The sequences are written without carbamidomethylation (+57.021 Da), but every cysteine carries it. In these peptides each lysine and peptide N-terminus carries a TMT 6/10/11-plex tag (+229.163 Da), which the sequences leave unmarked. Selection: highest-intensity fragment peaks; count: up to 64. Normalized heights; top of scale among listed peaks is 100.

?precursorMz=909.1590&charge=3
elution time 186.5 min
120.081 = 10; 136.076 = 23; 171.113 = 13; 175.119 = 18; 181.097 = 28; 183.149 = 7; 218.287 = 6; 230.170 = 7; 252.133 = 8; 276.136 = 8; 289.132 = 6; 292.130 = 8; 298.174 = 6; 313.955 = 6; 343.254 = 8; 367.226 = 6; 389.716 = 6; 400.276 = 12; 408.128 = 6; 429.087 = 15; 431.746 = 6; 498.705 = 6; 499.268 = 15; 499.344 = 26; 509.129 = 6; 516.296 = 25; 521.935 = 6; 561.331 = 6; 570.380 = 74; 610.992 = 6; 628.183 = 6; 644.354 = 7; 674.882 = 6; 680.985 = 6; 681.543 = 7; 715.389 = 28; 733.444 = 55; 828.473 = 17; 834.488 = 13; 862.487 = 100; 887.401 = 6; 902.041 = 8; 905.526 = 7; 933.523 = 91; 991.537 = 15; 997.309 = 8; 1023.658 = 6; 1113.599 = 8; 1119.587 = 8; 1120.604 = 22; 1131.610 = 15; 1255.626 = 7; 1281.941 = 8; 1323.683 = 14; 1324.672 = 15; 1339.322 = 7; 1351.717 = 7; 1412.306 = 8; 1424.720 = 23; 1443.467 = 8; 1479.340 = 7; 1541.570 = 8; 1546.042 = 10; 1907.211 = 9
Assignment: LGVAYEAPTVATGFGAYLAQPLMR, probability 99%
Modified residues: only the fixed ones | Mass error: +1.5 ppm | Explained intensity: 64% | Bond coverage: 15 of 23 | Source protein: Proteasome subunit beta (A0A3Q2C918) | Residues: 168-191 | Neutral mass: 2724.455 Da | Residues the ladder does not order: P8-T12, G13-F14, G15-A16, P21-M23
Explained peaks: b6+ 862.487 | b7+ 933.523 | b4+ 570.380 | b5+ 733.444 | y6+ 715.389 | b3+ 499.344 | y4+ 516.296 | immonium Y 136.076 | y1+ 175.119 | y7+ 828.473 | y8+ 991.537 | y4-NH3+ 499.268 | y12+ 1323.683 | a6+ 834.488 | int. VA 171.113 | b2+ 400.276 | immonium F 120.081 | y10+ 1119.587 | int. GAY 292.130 | b1+ 343.254 | int. FGA 276.136 | a7+ 905.526 | y5+ 644.354 | cleaved tag 230.170 | int. PTV 298.174 | y2-NH3+ 289.132

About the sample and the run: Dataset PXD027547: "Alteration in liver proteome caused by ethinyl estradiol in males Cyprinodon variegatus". The sample was prepared from Cyprinodon variegatus. Recorded for this sample: run type: fraction series; material: liver; sex: male; TMT mix: 5 ethinyl estradiol 100 ng/L pools and 5 solvent control (DMSO) pools; time: 7 days exposure. Digestion of the proteins employed trypsin. These spectra were measured on LTQ Orbitrap Elite.